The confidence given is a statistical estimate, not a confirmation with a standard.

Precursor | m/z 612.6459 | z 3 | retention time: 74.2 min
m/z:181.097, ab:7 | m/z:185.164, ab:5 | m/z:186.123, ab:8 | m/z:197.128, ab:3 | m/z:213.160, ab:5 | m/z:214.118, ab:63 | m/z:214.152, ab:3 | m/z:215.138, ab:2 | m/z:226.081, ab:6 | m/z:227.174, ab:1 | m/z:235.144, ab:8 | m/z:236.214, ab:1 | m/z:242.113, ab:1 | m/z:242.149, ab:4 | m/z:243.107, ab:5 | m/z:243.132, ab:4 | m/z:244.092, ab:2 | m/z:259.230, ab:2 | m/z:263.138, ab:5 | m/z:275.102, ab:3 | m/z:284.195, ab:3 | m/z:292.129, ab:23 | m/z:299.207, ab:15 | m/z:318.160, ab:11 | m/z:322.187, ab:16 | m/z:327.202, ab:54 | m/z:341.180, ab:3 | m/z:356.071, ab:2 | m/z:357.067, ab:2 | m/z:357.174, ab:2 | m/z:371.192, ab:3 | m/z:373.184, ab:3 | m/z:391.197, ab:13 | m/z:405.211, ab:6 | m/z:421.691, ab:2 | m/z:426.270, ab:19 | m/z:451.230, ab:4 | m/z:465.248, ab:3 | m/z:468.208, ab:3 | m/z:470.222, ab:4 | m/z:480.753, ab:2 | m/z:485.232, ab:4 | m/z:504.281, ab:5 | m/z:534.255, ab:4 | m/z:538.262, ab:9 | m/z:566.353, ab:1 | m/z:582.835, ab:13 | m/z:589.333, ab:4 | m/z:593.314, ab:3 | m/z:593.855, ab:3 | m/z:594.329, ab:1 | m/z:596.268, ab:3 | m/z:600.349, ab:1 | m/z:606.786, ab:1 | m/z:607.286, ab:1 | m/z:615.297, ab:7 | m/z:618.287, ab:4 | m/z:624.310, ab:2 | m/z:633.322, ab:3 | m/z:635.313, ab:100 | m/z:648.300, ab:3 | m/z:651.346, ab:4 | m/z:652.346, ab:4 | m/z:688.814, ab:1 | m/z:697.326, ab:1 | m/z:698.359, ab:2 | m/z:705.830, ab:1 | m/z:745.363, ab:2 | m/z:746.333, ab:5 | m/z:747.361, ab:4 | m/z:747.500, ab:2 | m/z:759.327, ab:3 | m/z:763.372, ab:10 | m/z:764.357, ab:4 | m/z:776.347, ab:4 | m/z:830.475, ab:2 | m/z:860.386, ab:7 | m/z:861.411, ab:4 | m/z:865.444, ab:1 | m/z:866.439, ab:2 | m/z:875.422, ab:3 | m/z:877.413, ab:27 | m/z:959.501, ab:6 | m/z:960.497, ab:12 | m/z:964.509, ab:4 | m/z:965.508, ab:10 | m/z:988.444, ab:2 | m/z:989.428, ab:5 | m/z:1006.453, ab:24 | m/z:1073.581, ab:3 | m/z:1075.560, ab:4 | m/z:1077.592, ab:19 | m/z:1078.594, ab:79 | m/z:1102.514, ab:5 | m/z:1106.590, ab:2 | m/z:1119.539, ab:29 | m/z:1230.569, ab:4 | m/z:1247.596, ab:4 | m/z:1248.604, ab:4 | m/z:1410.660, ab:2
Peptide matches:
1) (carb)-GLIVYQLENQPSEFR (confidence 0.99)
Elemental formula: C82H126N22O26
Calculated monoisotopic mass: 1834.9214 Da
Precursor error: -3.0 ppm
Explained intensity: 68%
Bond coverage: 12 of 14
From protein: mRNA export factor RAE1 (RAE1, P78406)
Fragment annotation:
185.164 internal IV-CO
186.123 a2
213.160 internal IV
214.118 b2
215.138 internal LE-CO
226.081 internal EN-H2O
227.174 internal LI
235.144 internal VY-CO
242.149 internal QL
243.107 internal NQ
243.132 internal LE
244.092 internal EN
263.138 internal VY
292.129 internal YQ
299.207 a3
318.160 y5 2+
322.187 y2
327.202 b3
357.174 internal LEN
371.192 internal QLE
373.184 y6-H2O 2+
391.197 internal VYQ
405.211 internal YQL
426.270 b4
451.230 y3
485.232 internal QLEN
504.281 internal IVYQ
534.255 internal YQLE
538.262 y4
589.333 b5
615.297 y10-H2O 2+
618.287 y5-NH3
635.313 y5
697.326 y11-NH3 2+
705.830 y11 2+
745.363 y6-H2O
763.372 y6
830.475 b7
860.386 y7-NH3
877.413 y7
988.444 y8-H2O
989.428 y8-NH3
1006.453 y8
1102.514 y9-NH3
1119.539 y9
1230.569 y10-NH3
1247.596 y10
1248.604 y10 isotope
1410.660 y11

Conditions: This one is from Homo sapiens. Conditions of this sample: strain: BT-474; material: cultured breast cancer cells; extract: full proteome, hydrophilic strong anion exchange fractionation; fraction: 12. Digestion: trypsin. Fragmentation: HCD.